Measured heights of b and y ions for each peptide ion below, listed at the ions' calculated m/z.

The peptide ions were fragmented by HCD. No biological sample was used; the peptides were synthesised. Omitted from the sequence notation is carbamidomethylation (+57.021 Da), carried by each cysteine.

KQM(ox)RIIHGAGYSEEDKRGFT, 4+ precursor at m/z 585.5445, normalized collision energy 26
120.066[999] = y1,
304.679[999] = y5^2,
708.823[999] = y13^2,
737.692[999] = y19^3

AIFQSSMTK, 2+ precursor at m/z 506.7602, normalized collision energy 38
147.113[470] = y1,
185.128[420] = b2,
248.160[609] = y2,
277.136[40] = y5^2,
379.201[310] = y3,
466.233[310] = y4,
553.265[999] = y5,
681.324[380] = y6,
828.392[799] = y7

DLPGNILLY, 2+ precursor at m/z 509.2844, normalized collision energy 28
182.081[999] = y1,
229.118[200] = b2,
295.165[300] = y2,
497.235[40] = b5,
610.320[210] = b6,
723.404[190] = b7,
789.451[300] = y7,
836.488[130] = b8